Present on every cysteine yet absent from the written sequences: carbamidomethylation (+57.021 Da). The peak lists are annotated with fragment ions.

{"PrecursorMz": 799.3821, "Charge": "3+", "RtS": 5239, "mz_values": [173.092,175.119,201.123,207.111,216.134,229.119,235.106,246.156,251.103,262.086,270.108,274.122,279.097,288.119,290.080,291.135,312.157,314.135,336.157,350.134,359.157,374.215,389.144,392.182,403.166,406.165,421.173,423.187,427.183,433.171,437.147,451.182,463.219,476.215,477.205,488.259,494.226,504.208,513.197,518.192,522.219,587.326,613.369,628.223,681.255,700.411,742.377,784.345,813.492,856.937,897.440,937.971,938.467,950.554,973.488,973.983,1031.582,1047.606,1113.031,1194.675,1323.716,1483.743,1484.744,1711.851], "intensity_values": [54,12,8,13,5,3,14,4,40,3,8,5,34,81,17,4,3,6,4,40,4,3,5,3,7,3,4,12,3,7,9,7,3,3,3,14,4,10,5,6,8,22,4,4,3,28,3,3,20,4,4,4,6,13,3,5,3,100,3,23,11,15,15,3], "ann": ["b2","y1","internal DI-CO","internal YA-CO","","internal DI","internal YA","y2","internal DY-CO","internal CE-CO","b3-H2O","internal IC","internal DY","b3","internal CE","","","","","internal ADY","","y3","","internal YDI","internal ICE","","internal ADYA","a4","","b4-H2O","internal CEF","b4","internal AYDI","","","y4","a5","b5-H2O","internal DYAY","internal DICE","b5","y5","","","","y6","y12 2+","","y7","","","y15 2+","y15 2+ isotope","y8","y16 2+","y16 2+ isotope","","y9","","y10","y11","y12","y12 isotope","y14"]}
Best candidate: TADYAYDICEFPHLIVNQAR
How sure: very strong
Modifications: only the fixed ones
Chemical formula: C107H158N28O33S
Calculated mass: 2395.1267 Da
Error: -0.9 ppm
Cleavages seen: 17 of 19
Measured neutral mass: 2395.124 Da

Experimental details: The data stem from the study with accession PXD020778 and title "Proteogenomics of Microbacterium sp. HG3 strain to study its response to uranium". Biological source: Microbacterium sp. The protease here was trypsin. Run on Q Exactive HF.